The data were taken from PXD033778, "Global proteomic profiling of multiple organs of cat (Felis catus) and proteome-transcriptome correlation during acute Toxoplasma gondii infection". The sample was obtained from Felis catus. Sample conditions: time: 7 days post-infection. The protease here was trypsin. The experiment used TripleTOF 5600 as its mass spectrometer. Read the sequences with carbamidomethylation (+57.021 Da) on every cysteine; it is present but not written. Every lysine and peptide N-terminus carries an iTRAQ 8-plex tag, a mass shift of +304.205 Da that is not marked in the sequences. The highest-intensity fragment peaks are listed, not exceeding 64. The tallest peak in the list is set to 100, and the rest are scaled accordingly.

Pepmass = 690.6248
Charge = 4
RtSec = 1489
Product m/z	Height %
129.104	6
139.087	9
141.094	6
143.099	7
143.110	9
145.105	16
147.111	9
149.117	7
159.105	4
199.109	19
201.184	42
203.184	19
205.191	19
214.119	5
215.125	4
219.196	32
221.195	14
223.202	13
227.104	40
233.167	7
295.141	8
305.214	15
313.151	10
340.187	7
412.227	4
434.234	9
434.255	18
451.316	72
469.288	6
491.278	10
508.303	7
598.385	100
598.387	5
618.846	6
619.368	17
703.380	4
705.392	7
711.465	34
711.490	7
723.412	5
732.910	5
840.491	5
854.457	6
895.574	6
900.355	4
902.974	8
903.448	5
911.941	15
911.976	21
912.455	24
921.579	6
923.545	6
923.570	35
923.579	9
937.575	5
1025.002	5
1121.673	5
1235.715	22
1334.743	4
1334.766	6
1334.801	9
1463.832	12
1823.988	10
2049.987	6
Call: EGKPTNVEEDDPELFK (confidence 0.99)
Molecular formula: C101[13C]21H195N28[15N]3O40 | Cleavages seen: 12 of 15 | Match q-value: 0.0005 | Protein match: J domain-containing protein (DNAJC8, A0ABI7ZSV9) | Protein positions: 144-159 | Neutral mass: 2758.470 Da | Order taken from the database: P4-T5, E9-D10, P12-E13
Ion assignments: int. PTN-H2O = 295.141, intact tag = 305.214, int. PTN = 313.151, int. PEL = 340.187, b1 = 434.255, y1 = 451.316, y5++ = 469.288, b2 = 491.278, y2 = 598.387, y3 = 711.465, b8-H2O++ = 723.412, b10++ = 854.457, a3 = 895.574, b11-H2O++ = 902.974, b11-NH3++ = 903.448, b11++ = 911.976, b3 = 923.579, y5 = 937.575, b13++ = 1025.002, b5 = 1121.673, b6 = 1235.715, b7 = 1334.801, b8 = 1463.832